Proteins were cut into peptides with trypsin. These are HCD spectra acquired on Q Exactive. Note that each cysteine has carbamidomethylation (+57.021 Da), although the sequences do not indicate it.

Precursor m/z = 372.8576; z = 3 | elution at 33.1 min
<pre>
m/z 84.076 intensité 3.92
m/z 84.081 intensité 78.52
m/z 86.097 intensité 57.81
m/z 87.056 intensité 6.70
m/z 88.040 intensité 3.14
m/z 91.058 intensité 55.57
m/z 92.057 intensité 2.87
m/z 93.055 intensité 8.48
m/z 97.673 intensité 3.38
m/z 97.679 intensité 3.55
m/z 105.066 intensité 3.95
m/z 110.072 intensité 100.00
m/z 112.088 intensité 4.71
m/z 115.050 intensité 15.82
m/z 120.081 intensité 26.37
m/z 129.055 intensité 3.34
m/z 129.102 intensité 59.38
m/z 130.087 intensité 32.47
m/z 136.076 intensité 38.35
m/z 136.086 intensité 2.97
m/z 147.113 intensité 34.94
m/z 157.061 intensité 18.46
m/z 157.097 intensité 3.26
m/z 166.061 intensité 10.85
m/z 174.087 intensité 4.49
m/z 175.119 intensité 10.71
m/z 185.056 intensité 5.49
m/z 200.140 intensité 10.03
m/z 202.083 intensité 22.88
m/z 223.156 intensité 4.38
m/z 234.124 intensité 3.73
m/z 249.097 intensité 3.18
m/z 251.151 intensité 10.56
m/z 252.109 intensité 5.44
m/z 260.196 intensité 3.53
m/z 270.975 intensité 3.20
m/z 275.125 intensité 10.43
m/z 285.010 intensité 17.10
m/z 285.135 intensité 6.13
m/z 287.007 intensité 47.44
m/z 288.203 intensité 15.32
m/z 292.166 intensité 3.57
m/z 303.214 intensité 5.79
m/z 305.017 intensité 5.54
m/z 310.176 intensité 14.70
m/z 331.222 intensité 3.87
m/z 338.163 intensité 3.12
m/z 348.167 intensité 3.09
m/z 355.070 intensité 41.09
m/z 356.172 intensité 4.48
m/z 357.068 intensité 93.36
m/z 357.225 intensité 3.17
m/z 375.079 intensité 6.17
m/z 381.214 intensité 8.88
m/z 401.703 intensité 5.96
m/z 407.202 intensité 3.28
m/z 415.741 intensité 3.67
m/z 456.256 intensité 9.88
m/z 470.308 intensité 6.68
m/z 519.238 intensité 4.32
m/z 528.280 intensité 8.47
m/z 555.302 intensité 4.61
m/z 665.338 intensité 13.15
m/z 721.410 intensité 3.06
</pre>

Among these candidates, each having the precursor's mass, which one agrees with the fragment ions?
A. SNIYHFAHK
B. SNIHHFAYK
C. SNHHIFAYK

B = SNIHHFAYK.

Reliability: near certain
Annotated peaks: y1 +K (147.113); y2 +Y (310.176); y3 +A (381.214); y4 +F (528.280); y5 +H (665.338); y6²⁺ +H (401.703); b2 +SN (202.083); y1-H2O (129.102); y1-NH3 (130.087); y2-H2O (292.166); b2-NH3 (185.056); a2 (174.087); int HFA (356.172); int HFAY (519.238); imm K-NH3 (84.081); imm L/I (86.097); imm N (87.056); imm H (110.072); imm F (120.081); imm Y (136.076)